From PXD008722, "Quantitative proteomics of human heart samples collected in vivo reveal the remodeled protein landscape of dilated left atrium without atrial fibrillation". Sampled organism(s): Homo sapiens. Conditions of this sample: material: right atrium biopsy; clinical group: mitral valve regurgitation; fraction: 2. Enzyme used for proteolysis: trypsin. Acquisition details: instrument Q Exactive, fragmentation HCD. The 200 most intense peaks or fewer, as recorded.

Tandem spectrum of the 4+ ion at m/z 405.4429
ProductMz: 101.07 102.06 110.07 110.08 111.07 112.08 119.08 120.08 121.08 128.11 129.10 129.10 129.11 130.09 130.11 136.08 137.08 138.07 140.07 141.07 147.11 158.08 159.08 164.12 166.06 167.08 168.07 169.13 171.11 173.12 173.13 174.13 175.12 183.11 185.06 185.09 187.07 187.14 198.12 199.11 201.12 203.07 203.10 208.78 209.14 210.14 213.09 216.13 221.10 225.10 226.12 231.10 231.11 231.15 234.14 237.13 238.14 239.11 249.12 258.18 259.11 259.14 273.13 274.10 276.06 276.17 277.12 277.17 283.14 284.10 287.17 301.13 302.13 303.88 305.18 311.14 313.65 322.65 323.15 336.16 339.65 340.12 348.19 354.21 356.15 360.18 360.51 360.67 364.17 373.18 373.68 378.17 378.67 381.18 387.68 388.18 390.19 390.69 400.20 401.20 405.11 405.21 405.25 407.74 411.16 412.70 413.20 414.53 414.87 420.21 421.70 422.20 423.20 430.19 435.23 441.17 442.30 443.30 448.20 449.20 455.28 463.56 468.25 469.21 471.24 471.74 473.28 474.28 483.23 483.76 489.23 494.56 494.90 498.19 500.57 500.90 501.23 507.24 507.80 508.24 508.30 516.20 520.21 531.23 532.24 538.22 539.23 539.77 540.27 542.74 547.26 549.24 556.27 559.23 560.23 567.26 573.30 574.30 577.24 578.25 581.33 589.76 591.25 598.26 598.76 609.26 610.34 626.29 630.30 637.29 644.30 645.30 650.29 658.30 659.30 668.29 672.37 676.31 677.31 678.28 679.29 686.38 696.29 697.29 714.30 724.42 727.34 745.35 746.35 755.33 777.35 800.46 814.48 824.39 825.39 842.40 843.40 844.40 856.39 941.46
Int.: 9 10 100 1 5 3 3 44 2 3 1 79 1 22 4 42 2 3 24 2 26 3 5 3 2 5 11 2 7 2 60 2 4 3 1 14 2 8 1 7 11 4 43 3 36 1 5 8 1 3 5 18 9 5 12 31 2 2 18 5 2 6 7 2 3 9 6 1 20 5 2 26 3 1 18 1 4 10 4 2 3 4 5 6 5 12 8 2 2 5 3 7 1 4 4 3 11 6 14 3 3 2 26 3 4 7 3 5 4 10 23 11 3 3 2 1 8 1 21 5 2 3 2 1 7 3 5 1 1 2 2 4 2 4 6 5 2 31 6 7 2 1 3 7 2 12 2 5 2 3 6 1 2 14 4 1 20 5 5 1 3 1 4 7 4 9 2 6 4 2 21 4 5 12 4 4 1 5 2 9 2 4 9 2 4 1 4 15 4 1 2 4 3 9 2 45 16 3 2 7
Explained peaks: 147.11 [y1], 234.14 [y2], 305.18 [y3], 420.21 [y4], 507.24 [y5], 644.30 [y6], 322.65 [y6^2], 745.35 [y7], 373.18 [y7^2], 249.12 [y7^3], 842.40 [y8], 421.70 [y8^2], 941.46 [y9], 471.24 [y9^2], 539.77 [y10^2], 360.18 [y10^3], 414.53 [y11^3], 463.56 [y12^3], 231.10 [b2], 378.17 [b3], 678.28 [b5], 339.65 [b5^2], 777.35 [b6], 129.10 [y1-H2O], 130.09 [y1-NH3], 216.13 [y2-H2O], 287.17 [y3-H2O], 489.23 [y5-H2O], 626.29 [y6-H2O], 313.65 [y6-H2O^2], 727.34 [y7-H2O], 364.17 [y7-H2O^2], 824.39 [y8-H2O], 412.70 [y8-H2O^2], 213.09 [b2-H2O], 856.39 [b7-H2O], 203.10 [a2], 650.29 [a5], 141.07 [internal AS-H2O], 159.08 [internal AS], 171.11 [internal PT-CO], 185.06 [internal SD-H2O], 187.07 [internal DA], 199.11 [internal PT], 203.07 [internal SD], 209.14 [internal HV-CO], 221.10 [internal TH-H2O], 225.10 [internal HS], 237.13 [internal HV], 239.11 [internal TH], 259.11 [internal EF-H2O], 273.13 [internal YH-CO], 274.10 [internal SDA], 277.12 [internal EF], 283.14 [internal FY-CO], 301.13 [internal YH], 311.14 [internal FY], 336.16 [internal PTH], 340.12 [internal HSD], 400.20 [internal YHV], 411.16 [internal HSDA], 423.20 [internal PTHS], 435.23 [internal HVPT], 441.17 [internal THSD], 448.20 [internal FYH], 538.22 [internal PTHSD], 547.26 [internal FYHV], 577.24 [internal EFYH], 609.26 [internal PTHSDA], 102.06 [imm(E)], 110.07 [imm(H)], 120.08 [imm(F)], 136.08 [imm(Y)], 111.07 [imm(H) iso1], 121.08 [imm(F) iso1], 130.11 [y1-H2O iso1], 137.08 [imm(Y) iso1], 210.14 [internal HV-CO iso1], 238.14 [internal HV iso1], 302.13 [internal YH iso1], 323.15 [y6^2 iso1], 360.51 [y10^3 iso1], 373.68 [y7^2 iso1], 401.20 [internal YHV iso1], 413.20 [y8-H2O^2 iso1], 414.87 [y11^3 iso1], 422.20 [y8^2 iso1], 449.20 [internal FYH iso1], 471.74 [y9^2 iso1], 508.24 [y5 iso1], 539.23 [internal PTHSD iso1], 540.27 [y10^2 iso1], 645.30 [y6 iso1], 679.29 [b5 iso1], 746.35 [y7 iso1], 825.39 [y8-H2O iso1], 843.40 [y8 iso1], 844.40 [y8 iso2]
Best match: TEFYHVPTHSDASK
P(correct): 99%
Calculated monoisotopic mass: 1617.7423 Da
Mass error: +0.1 ppm
Matched intensity: 67%
Bond coverage: 12 of 13
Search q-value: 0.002
Taxon: Homo sapiens
Precursor neutral mass: 1617.742 Da
Order not shown by the fragments: T1-E2